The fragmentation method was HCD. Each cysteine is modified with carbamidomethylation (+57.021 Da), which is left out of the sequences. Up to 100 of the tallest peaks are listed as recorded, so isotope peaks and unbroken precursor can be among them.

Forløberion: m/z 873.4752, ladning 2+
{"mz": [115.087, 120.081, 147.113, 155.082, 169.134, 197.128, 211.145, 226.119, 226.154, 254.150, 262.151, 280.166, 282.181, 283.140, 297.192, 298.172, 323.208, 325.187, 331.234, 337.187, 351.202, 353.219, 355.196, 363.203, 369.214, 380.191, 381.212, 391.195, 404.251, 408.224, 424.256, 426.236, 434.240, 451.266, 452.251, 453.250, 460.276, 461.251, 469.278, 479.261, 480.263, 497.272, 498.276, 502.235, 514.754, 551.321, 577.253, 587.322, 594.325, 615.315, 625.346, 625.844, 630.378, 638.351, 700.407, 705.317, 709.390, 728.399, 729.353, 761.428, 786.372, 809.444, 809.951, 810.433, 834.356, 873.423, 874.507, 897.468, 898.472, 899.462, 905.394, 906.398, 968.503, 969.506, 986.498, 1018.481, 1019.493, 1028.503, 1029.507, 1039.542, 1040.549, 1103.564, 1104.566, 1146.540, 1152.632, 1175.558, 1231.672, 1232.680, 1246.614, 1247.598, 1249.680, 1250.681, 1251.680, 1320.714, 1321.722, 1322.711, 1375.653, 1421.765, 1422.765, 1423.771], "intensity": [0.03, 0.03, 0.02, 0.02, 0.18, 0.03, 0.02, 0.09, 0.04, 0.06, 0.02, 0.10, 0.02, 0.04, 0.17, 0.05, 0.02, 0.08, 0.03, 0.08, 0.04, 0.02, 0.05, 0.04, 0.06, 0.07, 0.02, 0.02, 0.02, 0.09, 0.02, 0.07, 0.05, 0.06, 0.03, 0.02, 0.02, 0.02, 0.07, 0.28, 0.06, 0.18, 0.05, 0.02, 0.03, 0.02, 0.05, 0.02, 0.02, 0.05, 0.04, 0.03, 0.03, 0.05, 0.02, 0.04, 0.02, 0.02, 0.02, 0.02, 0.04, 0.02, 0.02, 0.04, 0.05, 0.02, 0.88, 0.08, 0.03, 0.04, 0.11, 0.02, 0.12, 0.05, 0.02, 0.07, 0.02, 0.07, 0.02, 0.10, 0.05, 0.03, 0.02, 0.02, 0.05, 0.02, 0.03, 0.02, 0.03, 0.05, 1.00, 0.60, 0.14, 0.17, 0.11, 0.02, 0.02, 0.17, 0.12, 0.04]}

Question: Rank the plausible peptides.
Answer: AGPVTAPLAASTASFSAVK [high, 99%]

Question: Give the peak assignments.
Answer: 147.113: y1; 404.251: y4; 551.321: y5; 638.351: y6; 709.390: y7; 810.433: y8; 897.468: y9; 968.503: y10; 1039.542: y11; 1152.632: y12; 1249.680: y13; 625.346: y13^2; 1320.714: y14; 1421.765: y15; 809.444: y17^2; 226.119: b3; 325.187: b4; 426.236: b5; 497.272: b6; 594.325: b7; 1231.672: y13-H2O; 408.224: b5-H2O; 479.261: b6-H2O; 297.192: a4; 469.278: a6; 155.082: int. GP; 169.134: int. PV-CO; 197.128: int. PV; 211.145: int. PL; 254.150: int. GPV; 282.181: int. APL; 353.219: int. APLA; 355.196: int. GPVT; 369.214: int. PVTA; 120.081: imm F; 480.263: b6-H2O iso1; 498.276: b6 iso1; 625.844: y13^2 iso1; 809.951: y17^2 iso1; 898.472: y9 iso1; 969.506: y10 iso1; 1040.549: y11 iso1; 1232.680: y13-H2O iso1; 1250.681: y13 iso1; 1251.680: y13 iso2; 1321.722: y14 iso1; 1422.765: y15 iso1; 1423.771: y15 iso2
Another precursor seems to contribute: QRETEAALEFAQTQLAEQGEESR (3+, m/z 874.42): 262.151: y2; 391.195: y3; 705.317: y6; 786.372: b7; 834.356: y7; 899.462: b8; 905.394: y8; 1018.481: y9; 1028.503: b9; 1146.540: y10; 1246.614: b11; 1375.653: y12